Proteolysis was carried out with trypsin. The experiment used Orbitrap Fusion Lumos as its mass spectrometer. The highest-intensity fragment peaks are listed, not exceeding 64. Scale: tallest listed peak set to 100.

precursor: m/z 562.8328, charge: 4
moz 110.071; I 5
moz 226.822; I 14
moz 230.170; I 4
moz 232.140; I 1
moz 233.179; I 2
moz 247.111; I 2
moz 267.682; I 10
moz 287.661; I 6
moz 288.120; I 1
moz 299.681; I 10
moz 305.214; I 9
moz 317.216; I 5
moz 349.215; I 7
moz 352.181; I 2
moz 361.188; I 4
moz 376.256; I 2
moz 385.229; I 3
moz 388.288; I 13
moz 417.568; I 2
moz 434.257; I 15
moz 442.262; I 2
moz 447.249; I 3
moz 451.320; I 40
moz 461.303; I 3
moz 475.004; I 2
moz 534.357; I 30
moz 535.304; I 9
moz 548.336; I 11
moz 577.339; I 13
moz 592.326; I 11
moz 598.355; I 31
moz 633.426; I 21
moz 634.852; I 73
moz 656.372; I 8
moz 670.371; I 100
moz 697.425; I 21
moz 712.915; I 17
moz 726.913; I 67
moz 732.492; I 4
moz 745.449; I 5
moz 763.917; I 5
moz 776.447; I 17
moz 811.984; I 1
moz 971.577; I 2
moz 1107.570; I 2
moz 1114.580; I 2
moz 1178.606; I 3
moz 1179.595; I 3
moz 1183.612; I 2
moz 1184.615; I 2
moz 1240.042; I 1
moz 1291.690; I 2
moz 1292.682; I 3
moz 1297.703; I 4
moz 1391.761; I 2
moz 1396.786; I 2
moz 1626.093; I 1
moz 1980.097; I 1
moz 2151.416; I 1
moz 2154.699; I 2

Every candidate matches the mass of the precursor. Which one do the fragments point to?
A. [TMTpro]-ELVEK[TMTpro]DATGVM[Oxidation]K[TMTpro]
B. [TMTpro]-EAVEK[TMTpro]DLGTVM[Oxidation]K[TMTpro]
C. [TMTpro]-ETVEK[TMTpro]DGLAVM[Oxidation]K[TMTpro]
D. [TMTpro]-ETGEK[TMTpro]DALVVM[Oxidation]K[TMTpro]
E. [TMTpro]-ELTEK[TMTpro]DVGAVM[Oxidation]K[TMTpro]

Selected: D, [TMTpro]-ETGEK[TMTpro]DALVVM[Oxidation]K[TMTpro]. Matches (b and y ions) = 7 for A, 7 for B, 8 for C, 13 for D and 7 for E.

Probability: 99%
Peaks accounted for: 247.111 int. VM[Oxidation] | 267.682 y2-CH4SO++ | 288.120 int. TGE | 299.681 y2++ | 305.214 tag ion | 317.216 y3-CH4SO++ | 349.215 y3++ | 434.257 b1 | 451.320 y1 | 534.357 y2-CH4SO | 535.304 b2 | 548.336 int. K[TMTpro]D | 577.339 b5++ | 592.326 b3 | 598.355 y2 | 633.426 y3-CH4SO | 634.852 b6++ | 670.371 b7++ | 697.425 y3 | 726.913 b8++ | 732.492 y4-CH4SO | 776.447 b9++